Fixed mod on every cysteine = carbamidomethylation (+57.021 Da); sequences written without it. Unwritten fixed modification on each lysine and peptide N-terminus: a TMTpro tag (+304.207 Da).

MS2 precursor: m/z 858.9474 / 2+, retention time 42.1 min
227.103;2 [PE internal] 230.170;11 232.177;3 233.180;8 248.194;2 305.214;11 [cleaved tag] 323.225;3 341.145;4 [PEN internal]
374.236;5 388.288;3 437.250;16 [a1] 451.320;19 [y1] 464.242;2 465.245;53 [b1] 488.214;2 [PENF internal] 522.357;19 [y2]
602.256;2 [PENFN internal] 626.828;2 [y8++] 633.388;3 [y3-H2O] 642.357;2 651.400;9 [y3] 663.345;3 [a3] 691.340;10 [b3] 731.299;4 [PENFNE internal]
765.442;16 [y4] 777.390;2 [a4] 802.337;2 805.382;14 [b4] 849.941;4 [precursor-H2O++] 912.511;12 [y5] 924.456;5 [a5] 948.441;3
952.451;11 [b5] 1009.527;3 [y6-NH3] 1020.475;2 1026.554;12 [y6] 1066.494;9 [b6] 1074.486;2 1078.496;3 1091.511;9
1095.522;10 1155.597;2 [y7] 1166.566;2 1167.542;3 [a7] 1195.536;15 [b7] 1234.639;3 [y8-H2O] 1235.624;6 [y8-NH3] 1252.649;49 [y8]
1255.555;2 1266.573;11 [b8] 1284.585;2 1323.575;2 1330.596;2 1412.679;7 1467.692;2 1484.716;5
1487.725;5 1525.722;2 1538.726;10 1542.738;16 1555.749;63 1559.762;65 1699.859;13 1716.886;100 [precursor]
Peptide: CPENFNEAK (prob. 0.99)
Monoisotopic mass: 1715.8798 Da
Error: +0.3 ppm
Bonds covered: 8 of 8
Measured neutral mass: 1715.880 Da

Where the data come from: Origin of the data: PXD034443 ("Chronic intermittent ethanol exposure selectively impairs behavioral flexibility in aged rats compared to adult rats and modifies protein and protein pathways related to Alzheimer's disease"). Source species: Rattus norvegicus. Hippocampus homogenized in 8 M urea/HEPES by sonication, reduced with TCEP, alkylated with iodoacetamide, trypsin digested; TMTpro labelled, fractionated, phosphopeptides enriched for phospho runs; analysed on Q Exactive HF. Experimental condition: material: hippocampus; time: aged (70 weeks old at start); tmt mix: ethanol gavage and water gavage rats; fraction: 20. The protease here was trypsin. What were the spectra measured on? Q Exactive HF.